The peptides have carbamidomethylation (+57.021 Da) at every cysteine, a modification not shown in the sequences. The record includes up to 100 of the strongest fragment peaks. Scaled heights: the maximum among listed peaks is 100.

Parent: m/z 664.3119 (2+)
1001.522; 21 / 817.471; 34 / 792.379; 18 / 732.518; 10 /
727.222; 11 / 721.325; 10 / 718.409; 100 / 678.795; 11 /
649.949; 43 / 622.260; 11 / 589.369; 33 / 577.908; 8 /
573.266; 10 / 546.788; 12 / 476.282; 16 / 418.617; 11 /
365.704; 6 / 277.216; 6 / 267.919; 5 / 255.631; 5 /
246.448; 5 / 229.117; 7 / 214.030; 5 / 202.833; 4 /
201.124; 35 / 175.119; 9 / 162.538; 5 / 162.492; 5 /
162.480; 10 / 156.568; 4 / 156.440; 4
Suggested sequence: DLS[Phospho]DVEISTLR
Match probability: 50%
Other possibilities: DLS[Phospho]DVELSTLR (prob. 50%)
These differ only by I and L, which have the same mass.
Precursor neutral mass: 1326.609 Da
Identified fragments for the leading candidate: 718.409 y6, 201.124 a2, 817.471 y7, 589.369 y5, 1001.522 y9-H3PO4, 476.282 y4, 175.119 y1, 229.117 b2

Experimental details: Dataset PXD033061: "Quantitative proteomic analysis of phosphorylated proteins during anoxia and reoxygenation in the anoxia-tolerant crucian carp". The sample comes from Carassius carassius. The protein sample was treated with trypsin for digestion. Recorded on Q Exactive.